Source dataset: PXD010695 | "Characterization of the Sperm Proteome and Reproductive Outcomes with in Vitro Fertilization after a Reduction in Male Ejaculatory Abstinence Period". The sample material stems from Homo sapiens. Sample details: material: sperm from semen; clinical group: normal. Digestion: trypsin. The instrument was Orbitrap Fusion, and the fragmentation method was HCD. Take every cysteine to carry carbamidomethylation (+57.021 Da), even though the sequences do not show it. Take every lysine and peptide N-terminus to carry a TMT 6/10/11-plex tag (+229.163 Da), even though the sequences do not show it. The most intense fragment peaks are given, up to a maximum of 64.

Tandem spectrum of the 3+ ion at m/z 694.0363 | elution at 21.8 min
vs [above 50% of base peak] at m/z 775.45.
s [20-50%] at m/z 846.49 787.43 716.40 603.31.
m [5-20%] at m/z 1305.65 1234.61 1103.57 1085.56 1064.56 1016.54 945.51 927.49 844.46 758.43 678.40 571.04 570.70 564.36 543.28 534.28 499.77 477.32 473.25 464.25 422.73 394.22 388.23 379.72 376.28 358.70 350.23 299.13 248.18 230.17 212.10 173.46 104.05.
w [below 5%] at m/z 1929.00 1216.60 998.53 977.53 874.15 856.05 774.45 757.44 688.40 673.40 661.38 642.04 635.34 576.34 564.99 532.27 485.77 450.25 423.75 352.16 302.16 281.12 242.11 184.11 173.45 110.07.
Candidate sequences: {"GNMALAGTASMAPNSTK": "confident"}
Theoretical neutral mass: 2079.0858 Da | Error: +0.6 ppm | Bond coverage: 14 of 16 | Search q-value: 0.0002 | Measured neutral mass: 2079.087 Da | Order not shown by the fragments: G1-M3
Ion assignments:
M immonium	104.05
int PN-CO	184.11
int PN	212.10
tag ion	230.17
int PNS-H2O	281.12
int PNS	299.13
y1	376.28
y5-NH3^2	379.72
y5^2	388.23
y6^2	423.75
y2	477.32
b3	532.27
y3	564.36
b4	603.31
y4-NH3	661.38
y4	678.40
a5	688.40
b5	716.40
y5-H2O	757.44
y5-NH3	758.43
y5	775.45
b6	787.43
b7	844.46
y6	846.49
b8-H2O	927.49
b8	945.51
y7	977.53
b9-H2O	998.53
b9	1016.54
y8	1064.56
b10-H2O	1085.56
b10	1103.57
b11-H2O	1216.60
b11	1234.61
b12	1305.65